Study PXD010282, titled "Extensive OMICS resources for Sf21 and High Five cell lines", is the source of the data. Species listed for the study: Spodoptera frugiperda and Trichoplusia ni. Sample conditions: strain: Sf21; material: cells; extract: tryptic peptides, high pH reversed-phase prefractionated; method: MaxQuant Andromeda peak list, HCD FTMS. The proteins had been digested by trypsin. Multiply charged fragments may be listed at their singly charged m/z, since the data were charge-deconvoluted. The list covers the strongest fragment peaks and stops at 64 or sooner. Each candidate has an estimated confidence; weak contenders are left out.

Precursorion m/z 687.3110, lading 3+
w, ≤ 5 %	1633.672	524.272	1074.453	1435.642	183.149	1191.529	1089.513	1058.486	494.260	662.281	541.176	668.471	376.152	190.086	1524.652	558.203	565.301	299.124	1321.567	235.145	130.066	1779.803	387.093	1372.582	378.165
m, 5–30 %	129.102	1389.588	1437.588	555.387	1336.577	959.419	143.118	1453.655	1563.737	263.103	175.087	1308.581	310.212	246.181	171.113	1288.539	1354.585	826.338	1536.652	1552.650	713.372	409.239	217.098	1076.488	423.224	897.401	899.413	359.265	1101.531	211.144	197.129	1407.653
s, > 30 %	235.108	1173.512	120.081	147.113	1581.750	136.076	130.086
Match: DFTDPLVVAYYDVDYVK, carrying a calcium ion in place of two protons (+37.947 Da) at an undetermined site, probability 0.40
Peak labels: 147.113 (y1), 246.181 (y2), 524.272 (y4), 1581.750 (y13), 899.413 (y15^2), 263.103 (b2), 1437.588 (b12), 1536.652 (b13), 129.102 (y1-H2O), 130.086 (y1-NH3), 1354.585 (y11-NH3), 1563.737 (y13-H2O), 1779.803 (y15-H2O), 1633.672 (b14-H2O), 235.108 (a2), 143.118 (int VA-CO), 171.113 (int VA), 183.149 (int PL-CO), 211.144 (int PL), 310.212 (int PLV), 378.165 (int VDY), 120.081 (imm(F)), 136.076 (imm(Y))